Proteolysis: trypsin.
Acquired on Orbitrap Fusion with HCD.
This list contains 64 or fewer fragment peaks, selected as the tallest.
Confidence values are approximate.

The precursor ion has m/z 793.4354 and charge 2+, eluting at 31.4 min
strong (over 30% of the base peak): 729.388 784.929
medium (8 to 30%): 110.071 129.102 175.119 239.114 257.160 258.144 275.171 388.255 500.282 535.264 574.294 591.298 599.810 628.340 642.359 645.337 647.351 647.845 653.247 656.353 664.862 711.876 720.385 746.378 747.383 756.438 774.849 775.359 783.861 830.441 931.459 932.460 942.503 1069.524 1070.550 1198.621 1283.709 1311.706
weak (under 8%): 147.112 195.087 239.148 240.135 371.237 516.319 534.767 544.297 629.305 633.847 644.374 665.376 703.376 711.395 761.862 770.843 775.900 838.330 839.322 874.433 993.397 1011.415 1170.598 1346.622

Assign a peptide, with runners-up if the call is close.
RLTEQKGEQQIQK
Confidence in the match: secure, 99%

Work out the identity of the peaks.
129.102 y1-H2O, 147.112 y1, 257.160 y2-H2O, 258.144 y2-NH3, 275.171 y2, 371.237 b3, 388.255 y3, 500.282 b4, 516.319 y4, 591.298 b10-NH3++, 599.810 b10++, 628.340 b5, 644.374 y5, 647.351 b11-H2O++, 647.845 b11-NH3++, 656.353 b11++, 711.876 b12-NH3++, 720.385 b12++, 756.438 b6, 784.929 precursor-NH3++, 830.441 y7, 942.503 b8, 1070.550 b9, 1198.621 b10, 1283.709 a11, 1311.706 b11

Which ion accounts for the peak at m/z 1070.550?
Identity of m/z 1070.550: b9 - the first 9 residues (RLTEQKGEQ), charge 1+.